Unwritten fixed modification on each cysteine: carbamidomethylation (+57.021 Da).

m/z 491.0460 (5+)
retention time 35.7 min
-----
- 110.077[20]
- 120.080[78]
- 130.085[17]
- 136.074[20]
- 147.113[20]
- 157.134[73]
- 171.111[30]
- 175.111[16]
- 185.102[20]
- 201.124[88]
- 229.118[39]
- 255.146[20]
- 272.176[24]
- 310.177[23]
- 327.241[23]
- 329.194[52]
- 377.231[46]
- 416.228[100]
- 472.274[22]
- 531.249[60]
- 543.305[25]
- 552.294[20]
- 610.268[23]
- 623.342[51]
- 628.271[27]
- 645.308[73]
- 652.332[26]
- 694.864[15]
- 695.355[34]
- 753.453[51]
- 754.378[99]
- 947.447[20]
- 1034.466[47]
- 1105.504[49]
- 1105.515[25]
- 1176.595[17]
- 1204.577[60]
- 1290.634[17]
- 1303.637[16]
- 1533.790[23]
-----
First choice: ALGISPFHEHAEVVFTANDSGPR
Confidence in the match: 0.90
Other candidates: none
Precursor mass error: -1.7 ppm
Bonds covered: 7 of 22
Protein's organism: Homo sapiens
Precursor neutral mass: 2450.194 Da
Order not shown by the fragments: A1-G3, I4-E12, V14-N18, P22-R23
Annotated peaks: immonium F at 120.080, a2 at 157.134, y2-NH3 at 255.146, y2 at 272.176, y3 at 329.194, y4 at 416.228, y5 at 531.249, y6-NH3 at 628.271, b12++ at 645.308, b13++ at 694.864, y20++ at 1105.515

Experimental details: The study covers Homo sapiens and Trypanosoma cruzi cruzi. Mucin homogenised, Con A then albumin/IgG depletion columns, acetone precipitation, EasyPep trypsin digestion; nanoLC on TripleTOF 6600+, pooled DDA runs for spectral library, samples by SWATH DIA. The proteins had been digested by trypsin. The spectra were recorded on TripleTOF 6600.